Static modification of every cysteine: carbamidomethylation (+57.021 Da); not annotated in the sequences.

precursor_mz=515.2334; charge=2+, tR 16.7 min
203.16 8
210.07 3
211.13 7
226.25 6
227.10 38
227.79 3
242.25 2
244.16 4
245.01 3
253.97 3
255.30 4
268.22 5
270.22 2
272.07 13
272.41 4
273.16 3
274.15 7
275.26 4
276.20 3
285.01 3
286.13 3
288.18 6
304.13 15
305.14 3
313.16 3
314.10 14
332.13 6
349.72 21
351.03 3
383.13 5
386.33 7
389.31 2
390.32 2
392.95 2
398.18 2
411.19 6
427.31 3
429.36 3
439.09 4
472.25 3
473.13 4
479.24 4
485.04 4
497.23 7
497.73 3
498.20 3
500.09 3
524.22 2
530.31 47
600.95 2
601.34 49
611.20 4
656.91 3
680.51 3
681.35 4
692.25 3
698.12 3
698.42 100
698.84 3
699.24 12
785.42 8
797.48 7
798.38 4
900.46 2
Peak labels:
272.07  y(2) +PR
386.33  y(3) +N
530.31  y(5) +GS
601.34  y(6) +A
698.42  y(7) +P
349.72  y(7)++
785.42  y(8) +S
900.46  y(9) +D
332.13  b(3) +[Acetyl]-SDS
681.35  y(7)-NH3
227.10  b(2)-H2O
314.10  b(3)-H2O
411.19  b(4)-H2O
304.13  a(3)
472.25  a(5)
Match: [Acetyl]-SDSPAGSNPR 99%
PTMs: acetylation on the N-terminus
Theoretical neutral mass: 1028.4523 Da
Precursor error: -0.1 ppm
Cleavages seen: 7 of 9
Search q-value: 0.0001
From protein: Zinc finger protein 703 (ZNF703, Q9H7S9)
Location: 2-11
Neutral mass: 1028.452 Da

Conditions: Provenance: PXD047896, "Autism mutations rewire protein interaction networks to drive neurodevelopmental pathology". Derived from Homo sapiens. The sample: method: Orbitrap Fusion Lumos, label-free. Proteolysis: trypsin. Dissociation method: HCD. Fragment masses are of low resolution, good to about 0.5 m/z.